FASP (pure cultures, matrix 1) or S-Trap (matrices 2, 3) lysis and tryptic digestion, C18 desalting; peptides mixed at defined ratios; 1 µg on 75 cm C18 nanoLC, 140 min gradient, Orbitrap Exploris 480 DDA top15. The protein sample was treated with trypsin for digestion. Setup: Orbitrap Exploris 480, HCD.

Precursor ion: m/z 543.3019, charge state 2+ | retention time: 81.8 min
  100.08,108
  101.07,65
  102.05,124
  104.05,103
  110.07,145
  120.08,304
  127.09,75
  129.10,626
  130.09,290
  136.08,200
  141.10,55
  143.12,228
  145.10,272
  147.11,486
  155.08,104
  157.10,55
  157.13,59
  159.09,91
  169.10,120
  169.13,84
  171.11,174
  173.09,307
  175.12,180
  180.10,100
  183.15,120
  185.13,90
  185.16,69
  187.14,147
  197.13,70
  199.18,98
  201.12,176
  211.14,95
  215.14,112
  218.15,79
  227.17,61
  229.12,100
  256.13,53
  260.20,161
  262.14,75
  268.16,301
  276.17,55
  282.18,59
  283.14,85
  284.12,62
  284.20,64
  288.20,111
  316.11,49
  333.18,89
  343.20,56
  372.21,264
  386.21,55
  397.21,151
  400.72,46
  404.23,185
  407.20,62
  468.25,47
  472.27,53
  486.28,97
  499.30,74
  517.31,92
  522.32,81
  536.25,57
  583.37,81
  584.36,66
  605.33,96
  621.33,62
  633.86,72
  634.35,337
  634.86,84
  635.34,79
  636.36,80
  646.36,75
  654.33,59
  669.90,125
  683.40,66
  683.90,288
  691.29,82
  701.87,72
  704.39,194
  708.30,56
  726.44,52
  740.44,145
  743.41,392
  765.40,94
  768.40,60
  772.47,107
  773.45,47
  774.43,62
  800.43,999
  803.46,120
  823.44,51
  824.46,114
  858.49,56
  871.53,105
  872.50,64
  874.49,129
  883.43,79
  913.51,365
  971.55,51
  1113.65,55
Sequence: ATLGPEIWAK
Match confidence: 0.99
Modified residues: none
Calculated monoisotopic mass: 1084.5917 Da
Error: -2.3 ppm
Measured neutral mass: 1084.589 Da
Residues whose order the peaks leave open: A1-T2
Peaks accounted for: {"102.05": "immonium E", "129.10": "y1-H2O", "130.09": "y1-NH3", "145.10": "a2", "147.11": "y1", "155.08": "b2-H2O", "159.09": "immonium W", "173.09": "b2", "201.12": "y2-NH3", "218.15": "y2", "268.16": "b3-H2O", "284.12": "internal-GPE", "343.20": "b4", "372.21": "y6^2+", "397.21": "internal-LGPE", "400.72": "y7^2+", "404.23": "y3", "517.31": "y4", "646.36": "y5", "743.41": "y6", "800.43": "y7", "913.51": "y8"}
Apparently also in the isolation window: KYDLDLIEHINPR [z=3] - y1 175.12, y3 386.21, y4 499.30, y5 636.36, y6 765.40